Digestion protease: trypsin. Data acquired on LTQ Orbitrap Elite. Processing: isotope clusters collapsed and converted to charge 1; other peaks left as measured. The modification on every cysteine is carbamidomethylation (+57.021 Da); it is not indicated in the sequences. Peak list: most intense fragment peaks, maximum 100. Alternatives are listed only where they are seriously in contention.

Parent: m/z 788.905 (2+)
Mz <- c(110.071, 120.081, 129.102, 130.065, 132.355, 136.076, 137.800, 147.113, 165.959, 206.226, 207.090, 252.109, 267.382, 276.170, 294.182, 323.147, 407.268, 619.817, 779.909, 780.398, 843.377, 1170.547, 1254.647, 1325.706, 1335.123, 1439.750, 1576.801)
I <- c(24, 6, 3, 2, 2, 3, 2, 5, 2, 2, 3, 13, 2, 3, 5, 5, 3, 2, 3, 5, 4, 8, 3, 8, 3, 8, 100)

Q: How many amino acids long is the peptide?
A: It has 13 residues.

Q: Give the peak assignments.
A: {"y1+": 147.113, "y2+": 294.182, "y3+": 407.268, "y10+": 1254.647, "y11+": 1325.706, "y12+": 1439.750, "b2+": 252.109, "b3+": 323.147, "b7+": 843.377, "b10+": 1170.547, "y1-H2O+": 129.102, "y2-H2O+": 276.170, "prec-H2O++": 779.909, "prec-NH3++": 780.398, "prec+": 1576.801, "Imm-H": 110.071, "Imm-F": 120.081, "Imm-Y": 136.076}

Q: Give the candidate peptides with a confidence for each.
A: HNAYDLEVIDIFK, probability 99%